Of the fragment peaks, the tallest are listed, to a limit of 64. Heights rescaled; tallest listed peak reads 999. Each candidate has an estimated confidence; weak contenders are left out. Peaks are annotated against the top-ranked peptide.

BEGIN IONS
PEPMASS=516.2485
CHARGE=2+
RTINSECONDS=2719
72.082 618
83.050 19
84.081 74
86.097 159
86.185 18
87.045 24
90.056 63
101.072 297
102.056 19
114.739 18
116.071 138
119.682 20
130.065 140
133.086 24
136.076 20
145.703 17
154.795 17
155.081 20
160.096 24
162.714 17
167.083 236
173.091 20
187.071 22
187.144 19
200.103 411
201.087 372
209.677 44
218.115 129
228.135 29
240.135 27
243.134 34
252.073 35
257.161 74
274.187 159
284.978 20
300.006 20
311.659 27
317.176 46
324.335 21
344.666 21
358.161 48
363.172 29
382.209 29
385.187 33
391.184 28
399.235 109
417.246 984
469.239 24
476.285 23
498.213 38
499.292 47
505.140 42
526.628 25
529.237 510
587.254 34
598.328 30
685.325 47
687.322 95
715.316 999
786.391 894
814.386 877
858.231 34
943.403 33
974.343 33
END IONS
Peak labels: 90.056 is y1 +A | 218.115 is y2 +Q | 201.087 is b2 +AE | 529.237 is b5 +RGD | 715.316 is b6 +W | 358.161 is b6(2+) | 814.386 is b7 +V | 200.103 is y2-H2O | 173.091 is a2 | 687.322 is a6 | 786.391 is a7 | 228.135 is internal VQ | 72.082 is imm. V | 101.072 is imm. Q | 102.056 is imm. E
Match: AERGDWVQA, probability 99%
Modified residues: none | Calculated mass: 1030.4832 Da | Precursor error: -0.7 ppm | Share of listed intensity explained: 63% | From protein: Docking protein 2 (DOK2, O60496) | Residues: 100-108 | Organism: Homo sapiens | Precursor neutral mass: 1030.482 Da | Residues the ladder does not order: A1-E2, R3-D5

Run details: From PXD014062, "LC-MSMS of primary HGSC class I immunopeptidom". Derived from Homo sapiens. Sample details: material: ovarian tumor tissue; clinical group: high-grade serous ovarian carcinoma; extract: MHC class I immunoprecipitated peptides (W6/32). Digestion: none; peptides measured without protease treatment. Spectrometer: Q Exactive HF.